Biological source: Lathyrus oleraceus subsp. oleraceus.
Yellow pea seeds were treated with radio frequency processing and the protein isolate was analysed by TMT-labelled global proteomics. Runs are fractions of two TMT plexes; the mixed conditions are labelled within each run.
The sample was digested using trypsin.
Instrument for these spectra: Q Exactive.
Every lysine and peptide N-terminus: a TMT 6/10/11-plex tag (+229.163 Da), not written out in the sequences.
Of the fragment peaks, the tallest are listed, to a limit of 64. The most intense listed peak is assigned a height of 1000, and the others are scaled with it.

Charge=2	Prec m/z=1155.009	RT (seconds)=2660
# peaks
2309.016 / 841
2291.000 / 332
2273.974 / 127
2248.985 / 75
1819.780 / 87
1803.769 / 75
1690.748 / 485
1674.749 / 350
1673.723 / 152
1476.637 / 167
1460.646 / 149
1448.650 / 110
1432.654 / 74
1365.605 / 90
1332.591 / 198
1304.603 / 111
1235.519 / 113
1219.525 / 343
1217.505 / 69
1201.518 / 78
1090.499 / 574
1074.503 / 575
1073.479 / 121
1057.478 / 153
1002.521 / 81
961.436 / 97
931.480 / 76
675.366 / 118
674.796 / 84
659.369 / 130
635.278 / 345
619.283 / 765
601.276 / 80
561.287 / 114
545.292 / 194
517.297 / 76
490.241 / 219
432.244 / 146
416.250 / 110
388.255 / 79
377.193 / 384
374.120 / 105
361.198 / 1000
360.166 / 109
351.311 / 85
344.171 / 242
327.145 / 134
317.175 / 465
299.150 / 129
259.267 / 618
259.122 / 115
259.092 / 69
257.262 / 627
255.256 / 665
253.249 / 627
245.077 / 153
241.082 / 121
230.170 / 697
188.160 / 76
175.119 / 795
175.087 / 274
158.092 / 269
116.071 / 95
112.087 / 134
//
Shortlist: unidentified